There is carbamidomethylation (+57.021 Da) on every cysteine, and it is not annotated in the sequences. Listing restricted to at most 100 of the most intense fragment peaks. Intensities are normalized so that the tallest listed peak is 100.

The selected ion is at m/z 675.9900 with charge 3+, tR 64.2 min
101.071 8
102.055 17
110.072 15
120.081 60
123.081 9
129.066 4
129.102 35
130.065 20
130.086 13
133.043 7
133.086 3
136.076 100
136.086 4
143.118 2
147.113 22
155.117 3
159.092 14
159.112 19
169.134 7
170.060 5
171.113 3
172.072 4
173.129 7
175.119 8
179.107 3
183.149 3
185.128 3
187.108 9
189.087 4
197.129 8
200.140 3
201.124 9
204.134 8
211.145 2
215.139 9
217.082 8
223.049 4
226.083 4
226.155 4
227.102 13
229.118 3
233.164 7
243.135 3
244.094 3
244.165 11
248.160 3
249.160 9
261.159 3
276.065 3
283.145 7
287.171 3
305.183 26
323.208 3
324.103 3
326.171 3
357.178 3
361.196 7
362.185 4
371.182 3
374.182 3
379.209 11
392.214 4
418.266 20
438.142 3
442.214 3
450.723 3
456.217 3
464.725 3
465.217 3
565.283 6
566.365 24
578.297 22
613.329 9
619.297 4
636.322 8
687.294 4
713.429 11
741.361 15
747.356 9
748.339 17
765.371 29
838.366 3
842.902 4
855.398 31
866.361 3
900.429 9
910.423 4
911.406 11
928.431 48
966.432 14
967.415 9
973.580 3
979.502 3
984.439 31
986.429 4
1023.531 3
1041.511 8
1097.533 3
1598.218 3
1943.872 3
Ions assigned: 136.076: immonium Y | 928.431: b(7) | 129.102: y(1)-H2O | 984.439: y(8) | 855.398: y(7) | 765.371: b(6) | 305.183: y(3) | 147.113: y(1) | 578.297: y(5) | 418.266: y(4) | 102.055: immonium E | 748.339: b(6)-NH3 | 741.361: y(6) | 110.072: immonium H | 159.092: immonium W | 966.432: y(8)-H2O | 130.086: y(1)-NH3 | 911.406: b(7)-NH3 | 379.209: b(3) | 215.139: internal IE-CO | 747.356: b(6)-H2O | 967.415: y(8)-NH3 | 201.124: y(4)-NH3²⁺ | 1041.511: b(8) | 636.322: b(5) | 101.071: a(1) | 133.043: immonium C(cam) | 361.196: b(3)-H2O | 283.145: b(4)²⁺ | 565.283: b(4) | 619.297: b(5)-NH3 | 362.185: b(3)-NH3 | 910.423: b(7)-H2O | 226.083: internal EN-H2O | 171.113: internal LG | 287.171: y(3)-H2O | 838.366: y(7)-NH3 | 374.182: b(6)-H2O²⁺ | 1097.533: y(9) | 464.725: b(7)²⁺ | 324.103: internal YC | 438.142: internal NYC | 248.160: y(2) | 244.094: internal EN | 357.178: internal IEN | 243.135: internal IE | 371.182: y(6)²⁺ | 143.118: internal LG-CO
Peptide: QLHWAEYIENYCLGTK at M+1
Assignment confidence: 0.90
Competing matches: none found
Calculated mass: 2023.9462 Da | Explained intensity: 64% | Bond coverage: 13 of 15 | Protein: Fatty acyl-CoA reductase 1 (FAR1, Q8WVX9) | Organism: Homo sapiens | Measured neutral mass: 2024.948 Da (M+1 peak)

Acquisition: The sample analysed here came from Homo sapiens. Experimental condition: tag: FLAG. Peptides were generated by digestion with trypsin. Fragmentation mode: HCD.